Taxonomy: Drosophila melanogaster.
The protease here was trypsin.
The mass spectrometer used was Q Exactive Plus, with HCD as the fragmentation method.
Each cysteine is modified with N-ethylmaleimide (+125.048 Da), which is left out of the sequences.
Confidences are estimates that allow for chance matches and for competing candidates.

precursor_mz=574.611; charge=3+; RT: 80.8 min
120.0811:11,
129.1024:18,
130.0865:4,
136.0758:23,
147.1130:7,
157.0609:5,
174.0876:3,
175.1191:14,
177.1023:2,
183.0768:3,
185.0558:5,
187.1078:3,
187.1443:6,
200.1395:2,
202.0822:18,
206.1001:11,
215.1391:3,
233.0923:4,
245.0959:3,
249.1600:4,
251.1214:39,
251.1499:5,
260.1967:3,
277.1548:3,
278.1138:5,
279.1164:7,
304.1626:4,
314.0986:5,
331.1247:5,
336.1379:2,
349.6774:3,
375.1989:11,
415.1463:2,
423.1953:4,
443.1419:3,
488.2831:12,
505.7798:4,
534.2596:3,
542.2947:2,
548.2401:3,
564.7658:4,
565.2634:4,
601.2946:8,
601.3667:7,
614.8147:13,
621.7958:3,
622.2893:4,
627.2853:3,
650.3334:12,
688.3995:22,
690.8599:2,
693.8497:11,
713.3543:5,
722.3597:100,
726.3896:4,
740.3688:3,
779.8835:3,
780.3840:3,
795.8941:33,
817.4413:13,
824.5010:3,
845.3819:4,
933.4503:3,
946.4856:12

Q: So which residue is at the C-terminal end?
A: R = arginine.

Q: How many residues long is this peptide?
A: The peptide has 17 residues.

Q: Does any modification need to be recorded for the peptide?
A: Nope.

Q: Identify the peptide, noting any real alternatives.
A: MFGSASMAGRPTPAGQR - 0.99

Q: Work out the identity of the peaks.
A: 120.0811 imm(F); 175.1191 y1; 251.1214 a2; 279.1164 b2; 336.1379 b3; 505.7798 y10^2+; 614.8147 y12^2+; 650.3334 y13^2+; 693.8497 y14^2+; 713.3543 y15-H2O^2+; 722.3597 y15^2+; 726.3896 y7; 795.8941 y16^2+

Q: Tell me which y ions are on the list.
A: y1, y7, y10, y12, y13, y14, y15 and y16.

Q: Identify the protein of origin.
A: Secretory 24AB, isoform A (Sec24AB, A1Z813), residues 268 to 284.

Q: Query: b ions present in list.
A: b2 and b3.

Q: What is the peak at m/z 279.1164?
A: m/z 279.1164 is due to b2, that is, the first 2 residues (MF), charge 1+.